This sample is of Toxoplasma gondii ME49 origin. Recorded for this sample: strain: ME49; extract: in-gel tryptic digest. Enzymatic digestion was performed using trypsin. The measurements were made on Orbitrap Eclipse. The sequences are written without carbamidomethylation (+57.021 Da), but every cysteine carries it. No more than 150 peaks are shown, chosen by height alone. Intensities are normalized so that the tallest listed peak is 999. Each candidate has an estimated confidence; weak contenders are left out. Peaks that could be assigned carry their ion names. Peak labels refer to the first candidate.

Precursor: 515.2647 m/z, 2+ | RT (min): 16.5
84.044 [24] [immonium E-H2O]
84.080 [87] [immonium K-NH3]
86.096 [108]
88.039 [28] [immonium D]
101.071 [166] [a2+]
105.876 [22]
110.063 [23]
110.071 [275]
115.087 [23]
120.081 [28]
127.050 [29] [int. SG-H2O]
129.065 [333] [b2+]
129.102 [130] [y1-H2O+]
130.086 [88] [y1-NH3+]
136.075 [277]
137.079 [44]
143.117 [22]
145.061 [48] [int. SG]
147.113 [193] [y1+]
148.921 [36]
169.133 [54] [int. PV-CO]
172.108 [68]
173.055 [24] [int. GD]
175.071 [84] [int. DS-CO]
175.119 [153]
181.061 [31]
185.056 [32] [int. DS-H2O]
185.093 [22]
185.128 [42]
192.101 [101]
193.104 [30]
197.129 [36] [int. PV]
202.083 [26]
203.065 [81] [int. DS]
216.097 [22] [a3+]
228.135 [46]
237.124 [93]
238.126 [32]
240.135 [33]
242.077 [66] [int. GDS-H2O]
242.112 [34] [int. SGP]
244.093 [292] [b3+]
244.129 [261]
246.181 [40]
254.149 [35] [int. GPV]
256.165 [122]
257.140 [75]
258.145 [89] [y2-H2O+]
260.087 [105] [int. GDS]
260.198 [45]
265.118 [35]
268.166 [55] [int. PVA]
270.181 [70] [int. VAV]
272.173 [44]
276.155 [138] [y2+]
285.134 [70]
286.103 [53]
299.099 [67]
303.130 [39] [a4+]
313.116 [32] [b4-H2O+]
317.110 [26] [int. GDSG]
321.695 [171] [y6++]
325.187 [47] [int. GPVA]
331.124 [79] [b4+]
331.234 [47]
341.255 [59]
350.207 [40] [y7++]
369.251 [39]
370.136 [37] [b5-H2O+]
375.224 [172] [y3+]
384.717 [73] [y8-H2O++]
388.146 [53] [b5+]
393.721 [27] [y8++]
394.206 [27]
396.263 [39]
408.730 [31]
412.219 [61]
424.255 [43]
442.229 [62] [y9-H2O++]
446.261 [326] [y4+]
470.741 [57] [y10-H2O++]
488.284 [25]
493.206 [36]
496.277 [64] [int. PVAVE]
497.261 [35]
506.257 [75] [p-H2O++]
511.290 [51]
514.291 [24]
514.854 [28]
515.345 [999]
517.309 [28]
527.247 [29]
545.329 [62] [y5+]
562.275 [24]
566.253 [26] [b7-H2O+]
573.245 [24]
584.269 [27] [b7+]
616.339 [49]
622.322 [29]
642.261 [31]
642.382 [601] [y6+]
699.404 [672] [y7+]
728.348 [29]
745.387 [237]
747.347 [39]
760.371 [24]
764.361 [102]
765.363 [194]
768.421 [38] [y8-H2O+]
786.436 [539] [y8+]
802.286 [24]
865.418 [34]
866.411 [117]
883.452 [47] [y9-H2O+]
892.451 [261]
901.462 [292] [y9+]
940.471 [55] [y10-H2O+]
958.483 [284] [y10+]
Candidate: AGDSGPVAVEK
Reliability: 0.99
Alternative assignments: nothing close
Molecular formula: C43H72N12O17; Precursor mass error: +1.0 ppm; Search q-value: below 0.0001; From protein: G-patch domain-containing protein (TGME49_233080, A0A125YSI1); Position in protein: 221-231; Taxon: Toxoplasma gondii; Observed mass: 1028.515 Da